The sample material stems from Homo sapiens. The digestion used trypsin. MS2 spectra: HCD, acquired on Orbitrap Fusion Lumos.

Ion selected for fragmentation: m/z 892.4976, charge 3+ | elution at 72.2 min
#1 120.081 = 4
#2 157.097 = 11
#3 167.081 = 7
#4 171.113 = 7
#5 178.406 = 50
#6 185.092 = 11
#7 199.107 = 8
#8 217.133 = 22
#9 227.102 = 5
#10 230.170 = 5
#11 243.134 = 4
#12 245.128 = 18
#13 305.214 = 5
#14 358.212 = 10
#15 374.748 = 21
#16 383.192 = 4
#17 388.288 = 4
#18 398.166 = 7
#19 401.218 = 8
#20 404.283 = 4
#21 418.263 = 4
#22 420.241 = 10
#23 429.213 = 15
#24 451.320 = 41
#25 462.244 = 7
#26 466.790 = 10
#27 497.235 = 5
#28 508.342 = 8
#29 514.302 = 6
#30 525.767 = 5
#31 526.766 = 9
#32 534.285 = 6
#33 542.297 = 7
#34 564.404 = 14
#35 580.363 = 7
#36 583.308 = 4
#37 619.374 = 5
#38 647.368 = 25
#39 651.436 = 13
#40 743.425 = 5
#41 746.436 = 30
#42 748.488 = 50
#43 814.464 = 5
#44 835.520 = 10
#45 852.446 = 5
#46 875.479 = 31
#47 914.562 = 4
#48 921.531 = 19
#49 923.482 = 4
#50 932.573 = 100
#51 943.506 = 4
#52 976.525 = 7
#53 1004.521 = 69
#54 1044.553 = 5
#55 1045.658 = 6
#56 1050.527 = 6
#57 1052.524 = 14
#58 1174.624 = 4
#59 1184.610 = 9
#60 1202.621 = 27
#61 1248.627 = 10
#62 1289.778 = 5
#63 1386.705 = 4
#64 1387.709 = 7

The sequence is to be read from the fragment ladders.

The precursor ion at m/z 892.4976 carries charge 3+, so its neutral mass is 2674.471 Da.

y fragments, read from the C-terminus, starting with one water and one proton (19.018):
y1 451.320: +432.302 = K(+304.21)
y2 564.404: +113.084 = L/I
y3 651.436: +87.032 = S
y4 748.488: +97.052 = P
y5 835.520: +87.032 = S
y6 932.573: +97.053 = P
y7 1045.658: +113.085 = L/I
y9 1289.778: +244.120 = a gap that could be F + P, or L/I + M
How far from the last y ion to MH+? 1385.70 = an unresolved gap

Series: b; read from: N-terminus; start: a proton (1.007):
b1 420.241: +419.234 = D with the terminal +304.21
b ion 534.285: +114.044 = a gap consistent with N, or G + G
b ion 647.368: +113.083 = L/I
b ion 746.436: +99.068 = V
b ion 875.479: +129.043 = E
b ion 1004.521: +129.042 = E
b ion 1202.621: +198.100 = a gap that could be P + T
b ion 1386.705: +184.084 = a gap that could be P + S

From these steps alone: [+304.2071]-D{114.044}LVEE{198.100}{184.084}{244.120}LPSPSLK[+304.2071]. Each L may be isoleucine.

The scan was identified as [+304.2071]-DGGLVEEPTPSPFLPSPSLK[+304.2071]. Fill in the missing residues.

GG accounts for the 114.044 gap (calc. 114.043).
PT accounts for the 198.100 gap (calc. 198.100).
PS accounts for the 184.084 gap (calc. 184.085).
PF accounts for the 244.120 gap (calc. 244.121).
Whole peptide: calculated 2674.471 Da, measured 2674.471.

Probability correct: 0.99
Interpreted peaks: {"imm(F)": 120.081, "internal PS-CO": 157.097, "internal PS-H2O": 167.081, "internal GL": 171.113, "internal PS": 185.092, "internal PT": 199.107, "internal PF-CO": 217.133, "internal EP": 227.102, "internal PF": 245.128, "whole tag": 305.214, "internal PFL": 358.212, "y4++": 374.748, "internal PTPS": 383.192, "y5++": 418.263, "b1": 420.241, "internal PSPF": 429.213, "y1": 451.320, "y6++": 466.790, "b3": 534.285, "internal PSPFL": 542.297, "y2": 564.404, "a4": 619.374, "b4": 647.368, "y3": 651.436, "b5": 746.436, "y4": 748.488, "y5": 835.520, "b6": 875.479, "y6-H2O": 914.562, "y6": 932.573, "a7": 976.525, "b7": 1004.521, "y7": 1045.658, "a9": 1174.624, "b9-H2O": 1184.610, "b9": 1202.621, "y9": 1289.778, "b11": 1386.705, "b11 iso1": 1387.709}
Probable co-eluting peptide: [+304.2071]-VTTMDAELEFAIQPNTTGK[+304.2071] [z=3] - y2 508.342, b5 852.446, y6 921.531, b6 923.482, b7 1052.524